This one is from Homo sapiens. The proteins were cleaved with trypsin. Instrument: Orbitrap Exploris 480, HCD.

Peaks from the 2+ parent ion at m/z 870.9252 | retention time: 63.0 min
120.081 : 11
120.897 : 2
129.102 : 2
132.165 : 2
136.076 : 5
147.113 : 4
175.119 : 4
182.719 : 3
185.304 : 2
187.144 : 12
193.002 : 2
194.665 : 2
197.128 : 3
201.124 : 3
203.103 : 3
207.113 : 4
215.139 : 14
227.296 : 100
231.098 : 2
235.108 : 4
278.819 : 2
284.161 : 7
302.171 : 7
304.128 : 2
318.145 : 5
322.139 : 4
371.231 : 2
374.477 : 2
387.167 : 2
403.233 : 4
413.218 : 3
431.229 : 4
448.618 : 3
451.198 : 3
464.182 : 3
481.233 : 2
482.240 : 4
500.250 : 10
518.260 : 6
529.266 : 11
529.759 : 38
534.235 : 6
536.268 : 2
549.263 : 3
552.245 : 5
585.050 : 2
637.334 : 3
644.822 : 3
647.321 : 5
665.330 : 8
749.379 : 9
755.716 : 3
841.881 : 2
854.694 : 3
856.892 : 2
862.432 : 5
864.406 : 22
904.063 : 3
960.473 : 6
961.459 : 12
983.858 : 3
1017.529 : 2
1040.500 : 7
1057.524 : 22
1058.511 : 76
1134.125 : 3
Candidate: TLSFSFPPN[Deamidated]TVTGSER (confident)
Monoisotopic mass: 1739.8366 Da; Mass error: -0.4 ppm; Explained intensity: 50%; Bond coverage: 9 of 15; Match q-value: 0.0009; From protein: CD109 antigen (CD109, Q6YHK3); Protein positions: 879-894; Protein's organism: Homo sapiens; Precursor neutral mass: 1739.836 Da; Residues whose order the peaks leave open: T1-L2, F4-S5, T10-V11, T12-E15
Marked peaks: 1058.511 -> y10 | 529.759 -> y10 2+ | 864.406 -> y8 | 215.139 -> b2 | 187.144 -> a2 | 961.459 -> y9 | 120.081 -> Imm-F | 749.379 -> y7 | 665.330 -> b6-H2O | 1040.500 -> y10-H2O | 302.171 -> b3 | 284.161 -> b3-H2O | 518.260 -> b5-H2O | 207.113 -> int SF-CO | 431.229 -> b4-H2O | 235.108 -> int SF | 322.139 -> int SFS | 175.119 -> y1 | 549.263 -> y5 | 201.124 -> int LS | 197.128 -> b2-H2O | 304.128 -> int SFS-H2O | 481.233 -> y9 2+ | 536.268 -> b5